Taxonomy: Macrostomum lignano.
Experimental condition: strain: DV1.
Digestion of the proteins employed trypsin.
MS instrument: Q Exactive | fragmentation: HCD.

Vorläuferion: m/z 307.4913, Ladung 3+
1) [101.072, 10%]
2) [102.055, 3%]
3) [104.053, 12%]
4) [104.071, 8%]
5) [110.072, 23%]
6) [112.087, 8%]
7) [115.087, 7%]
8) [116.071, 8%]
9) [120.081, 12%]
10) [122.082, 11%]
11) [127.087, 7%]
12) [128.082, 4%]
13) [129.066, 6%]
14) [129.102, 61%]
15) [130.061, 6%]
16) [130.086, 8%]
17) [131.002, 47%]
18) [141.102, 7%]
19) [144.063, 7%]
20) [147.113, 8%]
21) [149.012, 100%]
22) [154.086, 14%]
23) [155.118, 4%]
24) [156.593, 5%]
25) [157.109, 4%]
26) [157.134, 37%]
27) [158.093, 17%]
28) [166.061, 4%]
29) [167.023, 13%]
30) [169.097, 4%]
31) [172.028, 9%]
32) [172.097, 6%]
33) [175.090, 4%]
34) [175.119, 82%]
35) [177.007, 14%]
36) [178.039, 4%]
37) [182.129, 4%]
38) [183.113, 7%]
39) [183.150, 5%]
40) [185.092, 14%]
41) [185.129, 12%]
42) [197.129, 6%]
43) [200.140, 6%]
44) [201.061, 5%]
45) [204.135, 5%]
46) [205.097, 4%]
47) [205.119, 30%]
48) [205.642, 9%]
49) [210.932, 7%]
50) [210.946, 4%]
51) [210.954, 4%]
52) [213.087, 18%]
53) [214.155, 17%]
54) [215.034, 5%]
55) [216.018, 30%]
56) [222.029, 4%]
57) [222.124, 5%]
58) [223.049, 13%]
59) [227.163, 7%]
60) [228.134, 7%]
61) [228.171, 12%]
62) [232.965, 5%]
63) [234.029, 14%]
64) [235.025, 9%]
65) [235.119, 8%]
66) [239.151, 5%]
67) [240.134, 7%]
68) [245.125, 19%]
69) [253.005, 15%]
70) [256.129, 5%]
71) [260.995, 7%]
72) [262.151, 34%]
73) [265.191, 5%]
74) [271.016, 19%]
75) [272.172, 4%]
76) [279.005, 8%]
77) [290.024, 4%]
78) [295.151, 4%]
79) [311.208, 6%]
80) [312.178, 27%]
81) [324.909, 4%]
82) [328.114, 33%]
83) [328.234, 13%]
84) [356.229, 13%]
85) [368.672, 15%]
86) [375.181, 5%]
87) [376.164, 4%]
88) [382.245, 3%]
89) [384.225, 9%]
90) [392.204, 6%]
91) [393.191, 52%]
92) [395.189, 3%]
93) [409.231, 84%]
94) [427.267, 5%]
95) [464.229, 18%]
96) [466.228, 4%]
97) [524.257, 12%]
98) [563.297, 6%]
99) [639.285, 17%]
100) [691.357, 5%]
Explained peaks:
- 175.119: y1 +R
- 312.178: y2 +H
- 156.593: y2²⁺
- 409.231: y3 +P
- 205.119: y3²⁺
- 524.257: y4 +D
- 639.285: y5 +D
- 368.672: y6²⁺ +P
- 185.129: b2 +LA
- 157.109: y1-H2O
- 158.093: y1-NH3
- 295.151: y2-NH3
- 392.204: y3-NH3
- 395.189: y7-H2O²⁺
- 157.134: a2
- 328.114: int. PDD
- 110.072: immonium H
- 112.087: immonium R-NH3
Proposed peptides:
* LAPDDPHR: 0.99
Formula: C39H61N13O13; Monoisotopic mass: 919.4512 Da; Precursor mass error: +1.0 ppm; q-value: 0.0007; Observed mass: 919.452 Da; Order taken from the database: L1-A2
Apparently also in the isolation window: VKQVAMSR, charge 3, m/z 306.85; its peaks: b2 228.171, y2 262.151, b3 356.229, y3 393.191, y4 464.229, y5 563.297, y6 691.357